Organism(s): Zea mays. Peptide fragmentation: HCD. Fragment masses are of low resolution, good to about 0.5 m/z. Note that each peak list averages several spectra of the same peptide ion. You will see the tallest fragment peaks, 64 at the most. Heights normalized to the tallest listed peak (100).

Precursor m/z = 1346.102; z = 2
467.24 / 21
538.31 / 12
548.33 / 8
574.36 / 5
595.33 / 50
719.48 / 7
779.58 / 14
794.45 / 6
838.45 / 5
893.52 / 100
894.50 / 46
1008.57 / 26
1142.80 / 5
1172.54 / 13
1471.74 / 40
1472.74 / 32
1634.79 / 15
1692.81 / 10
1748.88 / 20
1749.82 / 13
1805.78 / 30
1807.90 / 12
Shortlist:
#1 YGSTYGGSLGGGYGGVSYDGGLAGAYER (probable)
Formula: C118H167N31O42
Calculated mass: 2690.1885 Da
Backbone bonds with an ion: 10 of 27
Order not fixed by the main ion series: Y1-L9, G14-Y18, L22-A23, Y26-R28
Labelled peaks:
y3	467.24
y4	538.31
y5	595.33
y7	779.58
y9	893.52
y9+i	894.50
y10	1008.57
y15	1471.74
y15+i	1472.74
y16	1634.79
y18	1748.88
y18+i	1749.82
y19	1805.78